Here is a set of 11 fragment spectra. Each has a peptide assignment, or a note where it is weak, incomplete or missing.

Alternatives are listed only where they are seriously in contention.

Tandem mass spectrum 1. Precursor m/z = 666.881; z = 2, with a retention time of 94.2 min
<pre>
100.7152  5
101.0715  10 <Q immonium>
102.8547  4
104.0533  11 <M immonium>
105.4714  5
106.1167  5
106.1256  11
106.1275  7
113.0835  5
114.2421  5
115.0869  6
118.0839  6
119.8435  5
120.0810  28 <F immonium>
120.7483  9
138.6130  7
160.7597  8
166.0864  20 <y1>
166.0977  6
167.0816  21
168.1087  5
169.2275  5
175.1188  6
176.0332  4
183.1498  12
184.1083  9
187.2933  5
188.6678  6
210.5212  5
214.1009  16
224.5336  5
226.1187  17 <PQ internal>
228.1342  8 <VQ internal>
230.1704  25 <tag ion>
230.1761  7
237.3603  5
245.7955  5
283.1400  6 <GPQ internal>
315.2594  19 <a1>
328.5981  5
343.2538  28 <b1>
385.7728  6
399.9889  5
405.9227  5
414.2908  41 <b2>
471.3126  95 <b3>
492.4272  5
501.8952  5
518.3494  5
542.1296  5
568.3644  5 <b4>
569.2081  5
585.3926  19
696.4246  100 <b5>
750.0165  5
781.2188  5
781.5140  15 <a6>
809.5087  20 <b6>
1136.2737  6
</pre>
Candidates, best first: {"[TMT6plex]-LAGPQLVQMF": "almost certain"}
Modifications: a TMT 6/10/11-plex tag on the N-terminus; Intensity explained: 61%; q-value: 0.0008; Protein's organism: Drosophila melanogaster; Peptide ends: one end was not made by the enzyme

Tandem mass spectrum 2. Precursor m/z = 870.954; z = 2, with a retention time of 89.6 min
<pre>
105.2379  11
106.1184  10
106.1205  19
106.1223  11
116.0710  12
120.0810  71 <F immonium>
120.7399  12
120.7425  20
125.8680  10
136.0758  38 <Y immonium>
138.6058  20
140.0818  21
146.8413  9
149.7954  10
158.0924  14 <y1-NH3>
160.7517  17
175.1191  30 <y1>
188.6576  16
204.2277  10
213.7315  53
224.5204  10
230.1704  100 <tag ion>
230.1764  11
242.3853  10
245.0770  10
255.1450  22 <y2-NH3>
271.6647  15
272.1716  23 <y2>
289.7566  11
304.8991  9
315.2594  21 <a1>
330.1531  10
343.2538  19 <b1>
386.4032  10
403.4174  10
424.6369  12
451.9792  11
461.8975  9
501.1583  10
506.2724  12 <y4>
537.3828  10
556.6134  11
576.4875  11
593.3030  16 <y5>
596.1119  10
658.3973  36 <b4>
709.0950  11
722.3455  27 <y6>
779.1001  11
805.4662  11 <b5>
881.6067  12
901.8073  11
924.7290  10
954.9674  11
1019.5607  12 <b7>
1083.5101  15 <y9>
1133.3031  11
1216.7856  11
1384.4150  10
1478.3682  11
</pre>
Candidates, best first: {"[TMT6plex]-LLSDFVDESAYPR": "almost certain"}
Modifications: a TMT 6/10/11-plex tag on the N-terminus; Intensity explained: 45%; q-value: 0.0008; Protein's organism: Drosophila melanogaster; Peptide ends: one end was not made by the enzyme

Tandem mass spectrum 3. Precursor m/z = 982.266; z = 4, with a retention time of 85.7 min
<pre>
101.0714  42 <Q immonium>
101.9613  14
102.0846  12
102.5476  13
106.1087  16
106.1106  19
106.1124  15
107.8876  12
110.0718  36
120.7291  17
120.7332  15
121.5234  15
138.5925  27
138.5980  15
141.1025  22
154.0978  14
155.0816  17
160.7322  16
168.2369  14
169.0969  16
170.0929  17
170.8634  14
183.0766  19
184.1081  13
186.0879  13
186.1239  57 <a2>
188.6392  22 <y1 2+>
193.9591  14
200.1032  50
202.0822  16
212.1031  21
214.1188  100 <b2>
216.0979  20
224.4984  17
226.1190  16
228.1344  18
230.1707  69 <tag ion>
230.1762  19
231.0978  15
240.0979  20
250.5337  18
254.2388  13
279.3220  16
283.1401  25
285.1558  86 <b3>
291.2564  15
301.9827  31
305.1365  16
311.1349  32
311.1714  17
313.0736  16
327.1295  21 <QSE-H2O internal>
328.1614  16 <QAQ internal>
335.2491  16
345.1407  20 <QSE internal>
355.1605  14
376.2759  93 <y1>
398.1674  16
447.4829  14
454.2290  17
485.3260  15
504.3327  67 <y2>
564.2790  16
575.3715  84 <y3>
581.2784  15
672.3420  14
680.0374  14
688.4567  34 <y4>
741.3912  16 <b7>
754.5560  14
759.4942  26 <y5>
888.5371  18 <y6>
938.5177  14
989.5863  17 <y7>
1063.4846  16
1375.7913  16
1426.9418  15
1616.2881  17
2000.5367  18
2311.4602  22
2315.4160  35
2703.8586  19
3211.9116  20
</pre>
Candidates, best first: {"NVALSQQLTQAANSAVQATAAQSEQAQVQTEALAQK[TMT6plex]": "highly likely"}
Modifications: a TMT 6/10/11-plex tag on K36; Intensity explained: 40%; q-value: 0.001; Protein's organism: Drosophila melanogaster

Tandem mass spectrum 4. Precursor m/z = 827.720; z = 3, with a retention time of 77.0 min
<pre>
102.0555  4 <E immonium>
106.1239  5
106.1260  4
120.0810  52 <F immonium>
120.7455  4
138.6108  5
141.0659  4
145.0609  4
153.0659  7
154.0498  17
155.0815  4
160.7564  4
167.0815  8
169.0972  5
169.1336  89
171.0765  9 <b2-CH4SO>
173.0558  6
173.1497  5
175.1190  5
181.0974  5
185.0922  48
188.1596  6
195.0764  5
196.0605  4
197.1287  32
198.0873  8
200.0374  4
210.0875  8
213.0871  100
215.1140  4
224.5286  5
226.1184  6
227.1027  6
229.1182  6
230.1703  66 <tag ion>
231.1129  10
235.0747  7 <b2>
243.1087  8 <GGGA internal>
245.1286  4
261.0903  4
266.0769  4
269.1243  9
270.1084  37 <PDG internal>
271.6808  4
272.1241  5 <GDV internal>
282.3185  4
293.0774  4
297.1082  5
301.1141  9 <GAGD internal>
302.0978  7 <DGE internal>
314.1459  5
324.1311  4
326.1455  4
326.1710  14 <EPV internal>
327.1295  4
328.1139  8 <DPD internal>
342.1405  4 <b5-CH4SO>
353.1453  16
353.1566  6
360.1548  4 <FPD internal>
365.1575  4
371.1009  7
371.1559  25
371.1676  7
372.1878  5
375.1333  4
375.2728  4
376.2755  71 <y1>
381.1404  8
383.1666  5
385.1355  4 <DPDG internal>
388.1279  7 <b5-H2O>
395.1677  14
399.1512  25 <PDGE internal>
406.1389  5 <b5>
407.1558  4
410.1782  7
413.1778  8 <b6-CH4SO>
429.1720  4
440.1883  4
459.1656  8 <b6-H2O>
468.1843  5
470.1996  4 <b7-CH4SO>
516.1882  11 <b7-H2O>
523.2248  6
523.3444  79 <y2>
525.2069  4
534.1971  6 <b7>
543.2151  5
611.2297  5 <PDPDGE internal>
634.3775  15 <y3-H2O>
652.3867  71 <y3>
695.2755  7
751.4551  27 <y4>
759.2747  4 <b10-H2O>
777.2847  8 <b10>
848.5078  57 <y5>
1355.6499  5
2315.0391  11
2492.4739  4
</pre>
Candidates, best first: {"SM[Oxidation]GGGAGAGDVFPDPDGEPVEFK[TMT6plex]": "highly likely"}
Modifications: oxidation on M2 and a TMT 6/10/11-plex tag on K23; Intensity explained: 50%; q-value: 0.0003; Protein's organism: Drosophila melanogaster

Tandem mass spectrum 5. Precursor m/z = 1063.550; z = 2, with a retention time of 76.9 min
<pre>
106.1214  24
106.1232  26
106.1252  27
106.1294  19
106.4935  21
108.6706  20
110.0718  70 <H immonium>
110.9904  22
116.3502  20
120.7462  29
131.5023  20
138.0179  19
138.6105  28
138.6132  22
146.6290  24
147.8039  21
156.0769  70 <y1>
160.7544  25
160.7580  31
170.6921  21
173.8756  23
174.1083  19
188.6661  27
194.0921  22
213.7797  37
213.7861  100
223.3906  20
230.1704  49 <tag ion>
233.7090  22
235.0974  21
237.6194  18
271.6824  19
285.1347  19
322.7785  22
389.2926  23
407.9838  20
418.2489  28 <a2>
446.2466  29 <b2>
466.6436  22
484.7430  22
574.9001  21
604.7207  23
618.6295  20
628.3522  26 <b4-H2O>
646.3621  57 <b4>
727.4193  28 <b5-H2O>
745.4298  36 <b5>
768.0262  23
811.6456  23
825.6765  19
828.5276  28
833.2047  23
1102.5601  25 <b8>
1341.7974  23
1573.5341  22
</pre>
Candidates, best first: {"[TMT6plex]-SELSVNQDNDNLVTLVH": "more likely than not"}

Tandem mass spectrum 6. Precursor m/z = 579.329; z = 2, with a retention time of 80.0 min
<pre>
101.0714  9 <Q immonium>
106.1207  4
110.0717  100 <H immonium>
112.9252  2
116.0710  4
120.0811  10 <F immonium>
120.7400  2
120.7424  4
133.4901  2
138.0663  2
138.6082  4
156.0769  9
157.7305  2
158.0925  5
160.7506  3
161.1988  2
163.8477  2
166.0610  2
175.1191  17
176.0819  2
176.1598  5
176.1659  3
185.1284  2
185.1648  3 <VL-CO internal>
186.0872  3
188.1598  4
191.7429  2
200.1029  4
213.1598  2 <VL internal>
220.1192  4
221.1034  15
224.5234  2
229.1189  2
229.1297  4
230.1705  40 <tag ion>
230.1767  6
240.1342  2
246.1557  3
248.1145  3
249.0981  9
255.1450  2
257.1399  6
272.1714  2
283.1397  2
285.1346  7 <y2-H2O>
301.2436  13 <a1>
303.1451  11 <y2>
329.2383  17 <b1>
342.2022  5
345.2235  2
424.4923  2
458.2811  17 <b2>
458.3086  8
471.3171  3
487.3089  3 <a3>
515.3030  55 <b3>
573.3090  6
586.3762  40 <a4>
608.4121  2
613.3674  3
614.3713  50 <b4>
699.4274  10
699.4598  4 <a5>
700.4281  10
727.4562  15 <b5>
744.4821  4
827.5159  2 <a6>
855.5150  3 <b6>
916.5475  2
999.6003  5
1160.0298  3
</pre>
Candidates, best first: {"[TMT6plex]-VEGVLQHF": "highly likely"}
Modifications: a TMT 6/10/11-plex tag on the N-terminus; Intensity explained: 65%; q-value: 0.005; Protein's organism: Drosophila melanogaster; Peptide ends: one end was not made by the enzyme

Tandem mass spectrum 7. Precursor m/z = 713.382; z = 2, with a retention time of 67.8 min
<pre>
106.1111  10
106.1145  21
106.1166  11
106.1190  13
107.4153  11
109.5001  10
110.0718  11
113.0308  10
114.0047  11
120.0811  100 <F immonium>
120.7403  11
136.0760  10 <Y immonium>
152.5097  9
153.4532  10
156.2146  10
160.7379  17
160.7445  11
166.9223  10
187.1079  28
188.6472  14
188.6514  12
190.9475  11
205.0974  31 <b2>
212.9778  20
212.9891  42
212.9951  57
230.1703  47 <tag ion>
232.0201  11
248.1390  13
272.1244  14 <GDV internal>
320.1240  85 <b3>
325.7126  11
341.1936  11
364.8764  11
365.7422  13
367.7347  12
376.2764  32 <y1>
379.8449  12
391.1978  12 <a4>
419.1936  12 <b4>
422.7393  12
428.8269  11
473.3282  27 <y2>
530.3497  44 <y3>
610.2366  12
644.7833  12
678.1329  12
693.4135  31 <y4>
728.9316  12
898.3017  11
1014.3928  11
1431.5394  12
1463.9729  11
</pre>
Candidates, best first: {"FGDVVSQYGPK[TMT6plex]": "almost certain"}
Modifications: a TMT 6/10/11-plex tag on K11; Intensity explained: 43%; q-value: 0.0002; Protein's organism: Drosophila melanogaster

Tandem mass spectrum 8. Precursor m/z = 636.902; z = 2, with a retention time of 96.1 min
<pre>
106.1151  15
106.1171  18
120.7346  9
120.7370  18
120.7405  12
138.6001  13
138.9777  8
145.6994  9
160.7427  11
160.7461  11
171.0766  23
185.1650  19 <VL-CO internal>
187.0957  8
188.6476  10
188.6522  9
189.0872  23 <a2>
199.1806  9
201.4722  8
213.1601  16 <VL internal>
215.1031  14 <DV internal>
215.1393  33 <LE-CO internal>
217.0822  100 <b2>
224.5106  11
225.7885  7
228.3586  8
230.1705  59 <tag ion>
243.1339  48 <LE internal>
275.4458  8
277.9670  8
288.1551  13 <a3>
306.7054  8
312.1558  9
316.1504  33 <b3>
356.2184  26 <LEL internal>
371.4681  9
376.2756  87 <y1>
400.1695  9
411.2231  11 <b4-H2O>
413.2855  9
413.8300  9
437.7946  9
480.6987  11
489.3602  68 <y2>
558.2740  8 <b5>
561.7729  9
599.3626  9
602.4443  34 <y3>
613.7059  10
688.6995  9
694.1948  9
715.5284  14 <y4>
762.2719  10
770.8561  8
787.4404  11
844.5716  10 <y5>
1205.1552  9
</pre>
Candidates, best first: {"TDVLELLLK[TMT6plex]": "almost certain"}
Modifications: a TMT 6/10/11-plex tag on K9; Intensity explained: 61%; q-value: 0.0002; Protein's organism: Drosophila melanogaster

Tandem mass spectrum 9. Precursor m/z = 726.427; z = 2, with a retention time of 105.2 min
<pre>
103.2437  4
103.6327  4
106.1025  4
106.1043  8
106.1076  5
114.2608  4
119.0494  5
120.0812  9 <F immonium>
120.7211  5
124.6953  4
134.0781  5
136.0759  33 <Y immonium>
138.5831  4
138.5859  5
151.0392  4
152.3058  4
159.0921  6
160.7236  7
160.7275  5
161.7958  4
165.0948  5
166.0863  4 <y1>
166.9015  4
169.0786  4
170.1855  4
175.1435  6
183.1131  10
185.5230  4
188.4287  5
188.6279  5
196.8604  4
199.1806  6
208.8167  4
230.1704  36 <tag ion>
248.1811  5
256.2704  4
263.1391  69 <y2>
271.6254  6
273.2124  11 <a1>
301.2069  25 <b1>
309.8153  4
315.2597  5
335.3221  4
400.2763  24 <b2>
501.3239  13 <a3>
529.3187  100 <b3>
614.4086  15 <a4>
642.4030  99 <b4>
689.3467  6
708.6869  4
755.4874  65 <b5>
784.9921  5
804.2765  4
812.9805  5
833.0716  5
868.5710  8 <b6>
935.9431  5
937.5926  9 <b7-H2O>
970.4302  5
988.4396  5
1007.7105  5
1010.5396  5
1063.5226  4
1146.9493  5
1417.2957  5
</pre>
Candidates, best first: {"[TMT6plex]-AVELLISAYPF": "highly likely"}
Modifications: a TMT 6/10/11-plex tag on the N-terminus; Intensity explained: 68%; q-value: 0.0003; Protein's organism: Drosophila melanogaster; Peptide ends: one end was not made by the enzyme

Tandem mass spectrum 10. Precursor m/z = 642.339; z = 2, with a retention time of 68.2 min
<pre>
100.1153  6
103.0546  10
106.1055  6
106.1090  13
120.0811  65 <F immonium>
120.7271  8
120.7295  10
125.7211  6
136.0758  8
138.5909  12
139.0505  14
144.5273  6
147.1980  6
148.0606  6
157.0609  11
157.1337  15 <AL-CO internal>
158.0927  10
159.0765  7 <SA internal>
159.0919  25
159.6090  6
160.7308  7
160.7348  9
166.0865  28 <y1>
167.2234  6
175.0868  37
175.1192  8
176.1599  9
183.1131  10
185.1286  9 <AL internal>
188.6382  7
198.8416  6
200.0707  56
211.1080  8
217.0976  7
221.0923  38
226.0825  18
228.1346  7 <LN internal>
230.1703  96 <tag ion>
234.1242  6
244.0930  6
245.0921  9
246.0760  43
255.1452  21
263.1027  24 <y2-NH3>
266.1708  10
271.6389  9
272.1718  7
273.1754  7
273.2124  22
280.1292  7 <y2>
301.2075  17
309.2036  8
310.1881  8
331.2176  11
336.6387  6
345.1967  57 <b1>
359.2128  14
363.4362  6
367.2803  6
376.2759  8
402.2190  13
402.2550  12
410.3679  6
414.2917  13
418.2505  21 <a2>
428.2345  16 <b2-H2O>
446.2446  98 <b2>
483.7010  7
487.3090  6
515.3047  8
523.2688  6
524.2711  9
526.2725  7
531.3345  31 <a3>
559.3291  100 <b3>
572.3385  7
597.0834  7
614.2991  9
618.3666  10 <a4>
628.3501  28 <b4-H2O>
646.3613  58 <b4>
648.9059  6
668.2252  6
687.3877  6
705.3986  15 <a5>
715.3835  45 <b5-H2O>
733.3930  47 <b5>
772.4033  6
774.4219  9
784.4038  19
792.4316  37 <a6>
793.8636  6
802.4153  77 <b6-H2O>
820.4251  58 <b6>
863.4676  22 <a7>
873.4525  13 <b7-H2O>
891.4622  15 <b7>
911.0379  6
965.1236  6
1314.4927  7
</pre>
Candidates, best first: {"[TMT6plex]-DTLSSSALNF": "almost certain"}
Modifications: a TMT 6/10/11-plex tag on the N-terminus; Intensity explained: 56%; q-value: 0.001; Peptide ends: one end was not made by the enzyme

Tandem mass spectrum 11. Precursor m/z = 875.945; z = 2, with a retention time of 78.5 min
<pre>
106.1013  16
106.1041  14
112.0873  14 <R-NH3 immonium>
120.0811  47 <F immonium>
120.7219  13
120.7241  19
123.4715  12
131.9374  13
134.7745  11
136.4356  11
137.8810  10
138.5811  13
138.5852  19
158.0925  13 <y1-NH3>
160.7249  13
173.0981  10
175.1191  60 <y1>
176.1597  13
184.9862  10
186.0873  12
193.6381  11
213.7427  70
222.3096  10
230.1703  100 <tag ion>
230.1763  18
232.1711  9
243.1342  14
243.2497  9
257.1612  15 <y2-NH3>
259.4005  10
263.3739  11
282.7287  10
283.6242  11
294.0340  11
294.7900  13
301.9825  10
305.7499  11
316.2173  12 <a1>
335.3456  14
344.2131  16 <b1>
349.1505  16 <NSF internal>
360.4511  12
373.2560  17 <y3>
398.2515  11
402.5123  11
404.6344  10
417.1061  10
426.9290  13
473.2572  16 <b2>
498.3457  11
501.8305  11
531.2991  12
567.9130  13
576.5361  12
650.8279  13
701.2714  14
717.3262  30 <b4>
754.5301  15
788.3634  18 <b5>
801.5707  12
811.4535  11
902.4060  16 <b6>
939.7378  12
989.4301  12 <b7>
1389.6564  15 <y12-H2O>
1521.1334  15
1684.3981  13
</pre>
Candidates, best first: {"[TMT6plex]-NEEDANSFLEVVR": "almost certain"}
Modifications: a TMT 6/10/11-plex tag on the N-terminus; Intensity explained: 38%; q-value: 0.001; Protein's organism: Drosophila melanogaster; Peptide ends: one end was not made by the enzyme

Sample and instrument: Species: Drosophila melanogaster. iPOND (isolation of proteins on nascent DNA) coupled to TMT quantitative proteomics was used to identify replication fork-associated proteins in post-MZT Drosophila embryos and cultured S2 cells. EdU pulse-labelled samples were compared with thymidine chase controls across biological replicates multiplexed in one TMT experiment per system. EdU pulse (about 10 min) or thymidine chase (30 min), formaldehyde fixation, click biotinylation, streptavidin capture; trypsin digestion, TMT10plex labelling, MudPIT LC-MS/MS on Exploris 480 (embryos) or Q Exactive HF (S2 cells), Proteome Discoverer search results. The protein sample was treated with trypsin for digestion. Spectra were acquired by HCD fragmentation.